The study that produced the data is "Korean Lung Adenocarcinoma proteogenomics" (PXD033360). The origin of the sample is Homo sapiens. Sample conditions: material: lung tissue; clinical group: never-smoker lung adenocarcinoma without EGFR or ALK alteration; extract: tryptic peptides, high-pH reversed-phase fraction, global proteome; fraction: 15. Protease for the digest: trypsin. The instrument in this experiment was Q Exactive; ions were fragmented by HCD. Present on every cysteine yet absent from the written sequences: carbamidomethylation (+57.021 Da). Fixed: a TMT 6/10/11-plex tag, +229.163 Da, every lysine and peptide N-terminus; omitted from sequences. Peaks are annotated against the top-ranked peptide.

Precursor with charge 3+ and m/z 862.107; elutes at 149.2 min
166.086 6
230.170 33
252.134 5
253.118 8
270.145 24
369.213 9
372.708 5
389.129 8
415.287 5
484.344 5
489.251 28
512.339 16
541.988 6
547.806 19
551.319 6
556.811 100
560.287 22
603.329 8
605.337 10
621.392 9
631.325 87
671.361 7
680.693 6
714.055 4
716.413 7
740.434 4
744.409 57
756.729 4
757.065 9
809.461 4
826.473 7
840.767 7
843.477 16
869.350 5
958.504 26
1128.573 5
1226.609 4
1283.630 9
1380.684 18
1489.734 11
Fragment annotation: y1+ +F (166.086), y2+ +S (253.118), y7+ (869.350), y8+ +K (1226.609), y9+ +G (1283.630), y10+ +P (1380.684), b3+ +SGD (489.251), b4+ +A (560.287), b5+ +A (631.325), b6+ +I (744.409), b7+ +V (843.477), b8+ +D (958.504), a5+ (603.329), a6+ (716.413), parent-CH4SO+++ (840.767), PMC internal (389.129), GK internal (415.287), PGK internal (512.339), PGKPM internal (740.434), tag ion (230.170)
Shortlist:
* SGDAAIVDM[+15.9949]VPGKPMCVESF | 0.90
PTMs: oxidation on M9
Monoisotopic mass: 2583.2789 Da
Intensity explained: 60%
Measured neutral mass: 2583.299 Da